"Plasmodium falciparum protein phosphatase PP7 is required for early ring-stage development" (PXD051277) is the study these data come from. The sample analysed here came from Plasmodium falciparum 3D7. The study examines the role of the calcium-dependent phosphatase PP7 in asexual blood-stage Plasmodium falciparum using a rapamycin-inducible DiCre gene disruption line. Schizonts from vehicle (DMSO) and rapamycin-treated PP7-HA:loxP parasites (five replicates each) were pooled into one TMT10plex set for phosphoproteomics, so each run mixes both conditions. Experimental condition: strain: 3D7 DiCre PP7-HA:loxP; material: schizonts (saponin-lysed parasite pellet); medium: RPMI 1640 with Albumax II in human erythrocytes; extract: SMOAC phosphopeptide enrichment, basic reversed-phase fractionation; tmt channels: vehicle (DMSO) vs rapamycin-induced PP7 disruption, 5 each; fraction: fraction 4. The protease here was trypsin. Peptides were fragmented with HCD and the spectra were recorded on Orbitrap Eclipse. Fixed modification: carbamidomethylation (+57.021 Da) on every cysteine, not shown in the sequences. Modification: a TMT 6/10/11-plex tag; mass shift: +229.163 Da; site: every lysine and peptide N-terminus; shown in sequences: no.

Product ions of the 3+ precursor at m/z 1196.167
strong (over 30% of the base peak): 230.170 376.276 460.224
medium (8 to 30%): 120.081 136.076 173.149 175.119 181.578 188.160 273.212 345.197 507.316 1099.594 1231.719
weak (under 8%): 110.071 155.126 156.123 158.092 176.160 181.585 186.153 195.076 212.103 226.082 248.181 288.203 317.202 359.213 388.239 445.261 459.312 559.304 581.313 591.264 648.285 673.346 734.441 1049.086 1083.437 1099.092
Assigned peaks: 175.12 [y1 +R], 317.20 [b1 +S], 445.26 [b2 +Q], 559.30 [b3 +N], 673.35 [b4 +N], 158.09 [y1-NH3], 120.08 [Imm-F], 136.08 [Imm-Y], 230.17 [cleaved tag]
Leading candidate: SQNNAS(+79.97)GENFSQM(+15.99)NFYNQYSGANFEQER [20%]; SQNNASGENFSQM(+15.99)NFYNQY(+79.97)SGANFEQER [15%]; SQNNASGENFSQM(+15.99)NFY(+79.97)NQYSGANFEQER [10%]; SQNNASGENFSQM(+15.99)NFYNQYS(+79.97)GANFEQER [10%]
The site of the modification is ambiguous.
Observed mass: 3585.479 Da